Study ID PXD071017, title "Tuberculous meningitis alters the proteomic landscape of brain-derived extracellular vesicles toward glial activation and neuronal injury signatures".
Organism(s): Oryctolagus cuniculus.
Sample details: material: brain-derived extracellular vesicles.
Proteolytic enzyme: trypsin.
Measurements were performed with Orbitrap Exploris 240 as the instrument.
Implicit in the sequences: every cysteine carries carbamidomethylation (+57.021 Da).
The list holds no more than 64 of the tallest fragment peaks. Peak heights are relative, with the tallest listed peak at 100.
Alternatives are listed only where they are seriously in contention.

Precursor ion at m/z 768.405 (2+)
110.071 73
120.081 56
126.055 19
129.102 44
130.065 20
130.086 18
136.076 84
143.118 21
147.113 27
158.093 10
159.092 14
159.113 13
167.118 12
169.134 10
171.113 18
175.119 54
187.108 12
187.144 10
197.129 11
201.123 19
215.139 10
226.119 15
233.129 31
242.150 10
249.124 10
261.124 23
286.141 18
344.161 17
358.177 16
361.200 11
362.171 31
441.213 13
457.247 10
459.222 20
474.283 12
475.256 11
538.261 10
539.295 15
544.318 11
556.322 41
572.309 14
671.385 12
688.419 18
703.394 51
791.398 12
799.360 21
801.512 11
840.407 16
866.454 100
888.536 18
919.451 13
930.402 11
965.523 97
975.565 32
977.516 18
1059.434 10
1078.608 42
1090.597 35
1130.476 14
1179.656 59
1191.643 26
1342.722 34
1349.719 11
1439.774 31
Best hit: VSGTTDSSLTLLWR (near certain)
PTMs: none | Monoisotopic mass: 1534.7991 Da | Bond coverage: 10 of 13 | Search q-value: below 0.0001 | Protein's organism: Oryctolagus cuniculus | Residues whose order the peaks leave open: V1-S2, G3-T4, T10-L11
Assignments:
110.071 73 unknown
120.081 56 unknown
126.055 19 unknown
129.102 44 unknown
130.065 20 unknown
130.086 18 unknown
136.076 84 unknown
143.118 21 unknown
147.113 27 unknown
158.093 10 y1-NH3
159.092 14 immonium W
159.113 13 a2
167.118 12 unknown
169.134 10 unknown
171.113 18 unknown
175.119 54 y1
187.108 12 b2
187.144 10 unknown
197.129 11 unknown
201.123 19 unknown
215.139 10 unknown
226.119 15 b3-H2O
233.129 31 unknown
242.150 10 unknown
249.124 10 unknown
261.124 23 unknown
286.141 18 unknown
344.161 17 unknown
358.177 16 unknown
361.200 11 y2
362.171 31 unknown
441.213 13 unknown
457.247 10 unknown
459.222 20 unknown
474.283 12 y3
475.256 11 unknown
538.261 10 unknown
539.295 15 unknown
544.318 11 unknown
556.322 41 unknown
572.309 14 unknown
671.385 12 y5-NH3
688.419 18 y5
703.394 51 unknown
791.398 12 unknown
799.360 21 unknown
801.512 11 y6
840.407 16 unknown
866.454 100 unknown
888.536 18 y7
919.451 13 unknown
930.402 11 unknown
965.523 97 unknown
975.565 32 y8
977.516 18 unknown
1059.434 10 unknown
1078.608 42 unknown
1090.597 35 y9
1130.476 14 unknown
1179.656 59 unknown
1191.643 26 y10
1342.722 34 unknown
1349.719 11 y12
1439.774 31 unknown
Probably co-isolated: PPYTIVYFPVQGR/2 at m/z 768.91, with 358.177 b3, 556.322 y5, 572.309 b5, 703.394 y6, 866.454 y7, 965.523 y8, 1078.608 y9, 1179.656 y10, 1342.722 y11, 1439.774 y12